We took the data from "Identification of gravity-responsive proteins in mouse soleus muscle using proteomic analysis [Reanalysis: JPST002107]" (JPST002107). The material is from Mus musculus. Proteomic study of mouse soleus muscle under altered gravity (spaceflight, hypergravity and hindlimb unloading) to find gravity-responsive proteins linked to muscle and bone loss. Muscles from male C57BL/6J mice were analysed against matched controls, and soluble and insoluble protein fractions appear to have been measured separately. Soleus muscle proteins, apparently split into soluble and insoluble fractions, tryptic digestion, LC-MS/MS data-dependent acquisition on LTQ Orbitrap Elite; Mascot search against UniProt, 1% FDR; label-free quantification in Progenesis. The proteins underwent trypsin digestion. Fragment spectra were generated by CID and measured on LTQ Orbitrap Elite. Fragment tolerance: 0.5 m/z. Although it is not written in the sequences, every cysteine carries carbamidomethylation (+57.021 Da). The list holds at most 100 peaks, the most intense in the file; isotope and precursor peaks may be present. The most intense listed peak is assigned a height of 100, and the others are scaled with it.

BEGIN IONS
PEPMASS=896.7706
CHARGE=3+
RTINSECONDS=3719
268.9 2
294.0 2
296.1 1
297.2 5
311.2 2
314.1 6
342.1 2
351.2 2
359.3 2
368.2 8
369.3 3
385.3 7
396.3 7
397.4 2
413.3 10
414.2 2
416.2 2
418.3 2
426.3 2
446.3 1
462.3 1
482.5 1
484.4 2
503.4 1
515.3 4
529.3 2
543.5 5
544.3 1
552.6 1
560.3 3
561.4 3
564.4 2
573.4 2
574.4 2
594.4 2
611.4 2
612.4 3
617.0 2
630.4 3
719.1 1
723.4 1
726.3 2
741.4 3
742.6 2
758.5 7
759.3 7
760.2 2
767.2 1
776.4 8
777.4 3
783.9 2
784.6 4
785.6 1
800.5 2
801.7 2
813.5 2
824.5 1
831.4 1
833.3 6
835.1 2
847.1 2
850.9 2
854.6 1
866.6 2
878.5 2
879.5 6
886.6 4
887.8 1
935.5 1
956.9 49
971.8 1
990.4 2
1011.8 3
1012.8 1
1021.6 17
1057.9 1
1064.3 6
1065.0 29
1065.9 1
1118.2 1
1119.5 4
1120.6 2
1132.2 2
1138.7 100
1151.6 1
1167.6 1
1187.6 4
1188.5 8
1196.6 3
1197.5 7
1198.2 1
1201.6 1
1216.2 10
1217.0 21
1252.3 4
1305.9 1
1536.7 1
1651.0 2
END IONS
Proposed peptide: not identified
Measured neutral mass: 2687.290 Da